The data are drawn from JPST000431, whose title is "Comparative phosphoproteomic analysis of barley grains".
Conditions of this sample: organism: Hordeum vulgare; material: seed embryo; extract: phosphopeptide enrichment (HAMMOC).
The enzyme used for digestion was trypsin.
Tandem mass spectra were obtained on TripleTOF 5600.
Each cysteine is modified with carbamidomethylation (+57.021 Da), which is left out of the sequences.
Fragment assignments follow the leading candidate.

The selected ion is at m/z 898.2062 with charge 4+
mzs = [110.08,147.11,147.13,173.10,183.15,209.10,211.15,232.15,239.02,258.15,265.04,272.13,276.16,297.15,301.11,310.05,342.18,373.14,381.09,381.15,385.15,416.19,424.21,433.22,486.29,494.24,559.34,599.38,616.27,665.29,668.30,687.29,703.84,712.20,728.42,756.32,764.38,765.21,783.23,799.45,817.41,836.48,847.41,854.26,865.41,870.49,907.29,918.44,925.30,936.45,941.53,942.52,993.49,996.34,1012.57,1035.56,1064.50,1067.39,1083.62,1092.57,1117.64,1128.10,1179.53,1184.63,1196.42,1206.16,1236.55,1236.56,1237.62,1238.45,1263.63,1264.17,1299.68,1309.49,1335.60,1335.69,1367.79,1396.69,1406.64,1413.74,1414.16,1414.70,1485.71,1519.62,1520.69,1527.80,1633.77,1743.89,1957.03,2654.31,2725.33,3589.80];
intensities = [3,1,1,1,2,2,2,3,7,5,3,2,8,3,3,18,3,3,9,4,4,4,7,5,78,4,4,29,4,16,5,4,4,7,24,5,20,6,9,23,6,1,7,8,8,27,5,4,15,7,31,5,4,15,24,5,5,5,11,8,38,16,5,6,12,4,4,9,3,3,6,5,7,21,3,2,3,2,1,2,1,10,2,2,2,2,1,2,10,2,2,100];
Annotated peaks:
209.10	b2
301.11	internal-GADG
381.15	b4
424.21	b9-H2O²⁺
433.22	b9²⁺
494.24	b5
665.29	b7
703.84	b16²⁺
764.38	b8
817.41	b18²⁺
836.48	y8
847.41	b9-H2O
865.41	b9
918.44	b10-H2O
936.45	b10
993.49	b11
1035.56	y19²⁺
1064.50	b12
1092.57	y20²⁺
1117.64	y11
1128.10	y21²⁺
1179.53	b13
1206.16	y23²⁺
1236.56	b14
1263.63	y24²⁺
1367.79	y13
1406.64	b16
1413.74	y28²⁺
1520.69	b17
1527.80	y14
1633.77	b18
1743.89	y16
1957.03	y18
2654.31	y26
2725.33	y27
3589.80	prec
Interpretation: HAGDLGNVTAGADGVANINVTDCHIPLAGPHSIIGR
Probability: 0.99
Modifications: only the fixed ones; Chemical formula: C152H245N49O50S; Calculated mass: 3588.7856 Da; Explained intensity: 39%; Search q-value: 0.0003; Measured neutral mass: 3588.796 Da; Residues the ladder does not order: H1-A2, G3-D4, G6-N7, N19-V20, T21-D22, H24-I25, P26-A28, G29-R36